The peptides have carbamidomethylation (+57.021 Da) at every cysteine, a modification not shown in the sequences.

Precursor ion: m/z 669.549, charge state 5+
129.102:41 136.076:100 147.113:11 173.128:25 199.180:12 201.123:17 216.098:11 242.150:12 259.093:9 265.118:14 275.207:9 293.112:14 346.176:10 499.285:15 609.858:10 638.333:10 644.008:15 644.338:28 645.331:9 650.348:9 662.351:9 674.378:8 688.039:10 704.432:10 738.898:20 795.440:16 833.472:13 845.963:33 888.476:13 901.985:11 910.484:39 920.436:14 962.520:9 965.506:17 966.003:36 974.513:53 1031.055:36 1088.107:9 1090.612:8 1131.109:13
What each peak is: 147.113 y1+; 275.207 y2+; 704.432 y7+; 833.472 y8+; 962.520 y9+; 1090.612 y10+; 609.858 y11++; 674.378 y12++; 738.898 y13++; 795.440 y14++; 845.963 y15++; 910.484 y16++; 974.513 y17++; 1031.055 y18++; 1131.109 y20++; 499.285 b5+; 662.351 b6+; 920.436 b8+; 129.102 y1-H2O+; 965.506 y17-H2O++; 966.003 y17-NH3++; 644.338 b6-H2O+; 173.128 int. SL-CO; 201.123 int. SL; 216.098 int. TN; 242.150 int. IQ; 259.093 int. EE; 265.118 int. YE-CO; 293.112 int. YE; 136.076 Imm-Y
Ranking:
1) IGITNYEEYSLIQETIEEKKEEGTGTLKK (very high)
Elemental formula: C147H239N35O53 | Protein match: Talin-2 (TLN2, Q9Y4G6) | Protein positions: 121-149 | Precursor neutral mass: 3342.709 Da

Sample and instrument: Material from Homo sapiens was analysed. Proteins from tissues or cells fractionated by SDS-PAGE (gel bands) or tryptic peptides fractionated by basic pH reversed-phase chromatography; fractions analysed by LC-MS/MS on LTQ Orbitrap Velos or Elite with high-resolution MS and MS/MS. Recorded for this sample: clinical group: histologically normal; time: fetal; material: ovary; extract: basic reversed-phase peptide fractionation; method: basic reversed-phase fractionation, LTQ Orbitrap Elite; fraction: 11. Digested with trypsin. Ion dissociation was performed by HCD.